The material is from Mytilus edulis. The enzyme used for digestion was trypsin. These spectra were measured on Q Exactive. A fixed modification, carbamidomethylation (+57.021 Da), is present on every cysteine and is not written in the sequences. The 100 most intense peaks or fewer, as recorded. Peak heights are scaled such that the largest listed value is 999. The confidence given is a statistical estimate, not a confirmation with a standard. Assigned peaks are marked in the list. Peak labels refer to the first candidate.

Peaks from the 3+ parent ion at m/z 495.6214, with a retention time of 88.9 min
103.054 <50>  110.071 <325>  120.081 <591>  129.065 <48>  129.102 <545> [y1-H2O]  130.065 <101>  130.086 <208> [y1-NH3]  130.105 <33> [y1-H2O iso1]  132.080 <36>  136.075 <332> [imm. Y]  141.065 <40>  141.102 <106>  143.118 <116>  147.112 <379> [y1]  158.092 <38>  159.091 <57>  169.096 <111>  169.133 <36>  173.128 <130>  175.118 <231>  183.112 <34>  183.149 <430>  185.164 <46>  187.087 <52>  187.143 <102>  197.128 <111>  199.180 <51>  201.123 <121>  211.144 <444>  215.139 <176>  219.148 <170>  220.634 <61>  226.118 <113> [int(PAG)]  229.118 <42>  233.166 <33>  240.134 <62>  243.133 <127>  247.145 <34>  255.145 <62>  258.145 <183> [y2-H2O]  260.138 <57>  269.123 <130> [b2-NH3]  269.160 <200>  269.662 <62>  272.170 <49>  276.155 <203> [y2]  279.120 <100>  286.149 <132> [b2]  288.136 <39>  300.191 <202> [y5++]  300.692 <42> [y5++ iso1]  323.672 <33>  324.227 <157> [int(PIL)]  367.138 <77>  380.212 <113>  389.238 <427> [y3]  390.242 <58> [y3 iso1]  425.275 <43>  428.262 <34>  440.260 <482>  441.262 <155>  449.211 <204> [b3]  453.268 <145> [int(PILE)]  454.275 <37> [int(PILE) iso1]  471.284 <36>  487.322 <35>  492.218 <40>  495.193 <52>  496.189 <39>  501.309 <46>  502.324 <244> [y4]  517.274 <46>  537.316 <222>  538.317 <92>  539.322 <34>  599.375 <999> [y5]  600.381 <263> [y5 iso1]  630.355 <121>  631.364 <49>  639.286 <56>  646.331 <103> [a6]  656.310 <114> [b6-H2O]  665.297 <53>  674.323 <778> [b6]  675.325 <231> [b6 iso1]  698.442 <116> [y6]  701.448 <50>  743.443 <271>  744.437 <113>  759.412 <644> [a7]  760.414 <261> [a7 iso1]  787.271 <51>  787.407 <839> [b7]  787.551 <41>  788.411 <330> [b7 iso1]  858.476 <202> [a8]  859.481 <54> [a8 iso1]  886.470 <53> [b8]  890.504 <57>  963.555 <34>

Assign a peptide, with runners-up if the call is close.
ERYPAGLVPILEK
Assignment confidence: 99%

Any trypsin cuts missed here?
1: after R2.

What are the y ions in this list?
y1, y2, y3, y4, y5 and y6.

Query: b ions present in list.
b2, b3, b6, b7 and b8.